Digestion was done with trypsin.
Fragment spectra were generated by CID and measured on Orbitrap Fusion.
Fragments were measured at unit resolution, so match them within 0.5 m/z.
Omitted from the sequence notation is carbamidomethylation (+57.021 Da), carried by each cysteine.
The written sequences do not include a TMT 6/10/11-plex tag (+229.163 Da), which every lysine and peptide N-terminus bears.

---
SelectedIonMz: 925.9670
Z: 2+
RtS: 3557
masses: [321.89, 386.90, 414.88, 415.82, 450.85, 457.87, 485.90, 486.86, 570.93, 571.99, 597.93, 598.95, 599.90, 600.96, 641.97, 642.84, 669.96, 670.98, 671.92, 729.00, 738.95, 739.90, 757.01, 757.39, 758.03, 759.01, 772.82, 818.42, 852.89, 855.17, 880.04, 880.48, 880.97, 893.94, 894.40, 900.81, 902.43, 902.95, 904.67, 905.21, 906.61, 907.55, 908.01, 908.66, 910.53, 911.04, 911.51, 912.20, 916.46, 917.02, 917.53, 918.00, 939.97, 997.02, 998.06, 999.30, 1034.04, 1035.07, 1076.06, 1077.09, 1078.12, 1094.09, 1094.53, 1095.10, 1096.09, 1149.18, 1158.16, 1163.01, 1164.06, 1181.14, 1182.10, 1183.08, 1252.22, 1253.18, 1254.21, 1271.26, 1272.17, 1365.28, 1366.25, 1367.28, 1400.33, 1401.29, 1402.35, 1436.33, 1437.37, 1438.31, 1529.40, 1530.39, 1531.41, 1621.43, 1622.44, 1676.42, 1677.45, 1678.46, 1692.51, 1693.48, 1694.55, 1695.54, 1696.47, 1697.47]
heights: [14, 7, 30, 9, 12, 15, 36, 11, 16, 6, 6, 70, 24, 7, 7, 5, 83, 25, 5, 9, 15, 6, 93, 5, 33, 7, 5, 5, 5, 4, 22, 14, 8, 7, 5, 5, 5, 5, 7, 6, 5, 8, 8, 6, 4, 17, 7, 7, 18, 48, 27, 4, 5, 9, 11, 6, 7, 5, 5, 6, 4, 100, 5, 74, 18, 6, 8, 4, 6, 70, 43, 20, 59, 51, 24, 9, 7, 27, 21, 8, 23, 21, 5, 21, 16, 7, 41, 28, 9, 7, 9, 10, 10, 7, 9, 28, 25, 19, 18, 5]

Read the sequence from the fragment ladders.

Precursor m/z = 925.9670, charge = 2+, neutral mass = 1849.919 Da.

The y series goes from the C-terminus, and its starting value is water plus a proton (19.018):
y2 321.89: +302.87 = perhaps F + R, or M(+15.99) + R (order unknown)
y3 450.85: +128.96 = E
y ion 852.89: +402.04 = a stretch that the mass alone does not identify
y ion 939.97: +87.08 = S
y ion 997.02: +57.05 = G
y ion 1094.09: +97.07 = P
y ion 1181.14: +87.05 = S
y ion 1252.22: +71.08 = A
y ion 1365.28: +113.06 = L/I
y ion 1436.33: +71.05 = A
Delta mass, final y ion to intact peptide (MH+): 414.60 = perhaps A + N, or G + Q, after taking off the terminal +229.16 (order unknown)

From the N-terminus, the b series, with one proton (1.007) as its origin:
b2 414.88: +413.87 = perhaps A + N, or G + Q, after taking off the terminal +229.16 (order unknown)
b3 485.90: +71.02 = A
b4 598.95: +113.05 = L/I
b5 669.96: +71.01 = A
b6 757.01: +87.05 = S
b8 911.04: +154.03 = perhaps G + P (order unknown)
b9 998.06: +87.02 = S
b10 1158.16: +160.10 = C(+57.02)
b11 1271.26: +113.10 = L/I
b12 1400.33: +129.07 = E
b13 1529.40: +129.07 = E
b14 1676.42: +147.02 = F
How far from the last b ion to MH+ minus water? 156.50 = R

Combined: {413.87}ALASPGSCLEEFR. These steps give only the mass of each gap. Leu and Ile weigh the same, so both are written L.

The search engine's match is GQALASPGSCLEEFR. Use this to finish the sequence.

[+229.1629]-GQ accounts for the 413.87 gap (calc. 414.243).
The peptide's calculated mass is 1849.920 Da.

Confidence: confident, 99%
Matched peaks: y2 321.89, a2 386.90, b2 414.88, b2 iso1 415.82, y3 450.85, a3 457.87, b3 485.90, b3 iso1 486.86, a4 570.93, b4 598.95, b4 iso1 599.90, a5 641.97, b5 669.96, b5 iso1 670.98, a6 729.00, b6-H2O 738.95, b6-H2O iso1 739.90, b6 757.01, y6 852.89, b8 911.04, precursor-H2O^2 917.02, y7 939.97, y8 997.02, b9 998.06, y9-H2O 1076.06, y9-NH3 1077.09, y9-NH3 iso1 1078.12, y9 1094.09, b10 1158.16, y10-NH3 1164.06, y10 1181.14, y10 iso1 1182.10, y11 1252.22, y11 iso1 1253.18, b11 1271.26, b11 iso1 1272.17, y12 1365.28, y12 iso1 1366.25, b12 1400.33, b12 iso1 1401.29, y13 1436.33, y13 iso1 1437.37, b13 1529.40, b13 iso1 1530.39, b14 1676.42, b14 iso1 1677.45